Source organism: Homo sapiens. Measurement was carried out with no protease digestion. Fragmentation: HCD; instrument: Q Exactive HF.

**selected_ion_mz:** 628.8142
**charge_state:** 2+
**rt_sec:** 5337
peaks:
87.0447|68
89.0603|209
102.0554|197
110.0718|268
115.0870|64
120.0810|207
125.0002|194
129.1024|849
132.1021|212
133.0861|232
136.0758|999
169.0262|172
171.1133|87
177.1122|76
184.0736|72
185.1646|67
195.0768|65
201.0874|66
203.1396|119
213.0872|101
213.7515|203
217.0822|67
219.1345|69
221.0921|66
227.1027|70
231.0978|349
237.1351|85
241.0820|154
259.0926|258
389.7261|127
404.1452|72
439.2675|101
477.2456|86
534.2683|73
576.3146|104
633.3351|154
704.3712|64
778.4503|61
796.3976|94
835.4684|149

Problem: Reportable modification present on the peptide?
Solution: No, none to report.

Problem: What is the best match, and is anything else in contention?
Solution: EEYGPELHVAL
P(correct): 0.99

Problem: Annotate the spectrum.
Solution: Imm-Y = 136.0758, a2 = 231.0978, Imm-H = 110.0718, b2 = 259.0926, y1 = 132.1021, a1 = 102.0554, b2-H2O = 241.0820, y8 = 835.4684, y7++ = 389.7261, y2 = 203.1396, PELHV internal = 576.3146, y4 = 439.2675, VA internal = 171.1133, PELH internal = 477.2456, HV internal = 237.1351, b3-H2O = 404.1452, PE internal = 227.1027, YG internal = 221.0921, y7 = 778.4503

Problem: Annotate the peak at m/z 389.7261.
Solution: The m/z 389.7261 peak is y7++, meaning the last 7 residues (PELHVAL), charge 2+.

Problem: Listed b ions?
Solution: b2.

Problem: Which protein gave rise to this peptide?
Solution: Sorting nexin-14 (SNX14, Q9Y5W7), residues 224 to 234.

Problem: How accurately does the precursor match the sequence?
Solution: Expected m/z 628.8115; deviation +4.3 ppm.